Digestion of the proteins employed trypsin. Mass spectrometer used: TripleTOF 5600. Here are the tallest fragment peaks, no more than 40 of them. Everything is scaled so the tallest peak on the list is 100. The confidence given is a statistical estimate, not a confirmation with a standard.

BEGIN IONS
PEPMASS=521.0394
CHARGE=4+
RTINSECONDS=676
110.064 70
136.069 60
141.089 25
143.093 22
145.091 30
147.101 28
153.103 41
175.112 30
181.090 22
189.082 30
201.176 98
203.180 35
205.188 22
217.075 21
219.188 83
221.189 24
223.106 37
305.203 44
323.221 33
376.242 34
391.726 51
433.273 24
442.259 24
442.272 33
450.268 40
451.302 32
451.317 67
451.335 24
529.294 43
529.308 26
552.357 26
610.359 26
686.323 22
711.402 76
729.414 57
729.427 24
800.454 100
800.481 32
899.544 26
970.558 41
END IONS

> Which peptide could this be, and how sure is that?
(itraq8)-HSVTAVALSEDDTK(itraq8) (high)

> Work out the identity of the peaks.
b5-H2O 2+ at 391.73; b1 at 442.27; b6 2+ at 450.27; y1 at 451.32; b2 at 529.31; y2 at 552.36; b3-H2O at 610.36; b4-H2O at 711.40; b4 at 729.41; b5 at 800.45; b7 at 970.56

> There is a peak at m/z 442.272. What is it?
It is b1 at m/z 442.272: the first residue (H), charge 1+.

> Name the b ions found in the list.
b1, b2, b4, b5, b6 and b7.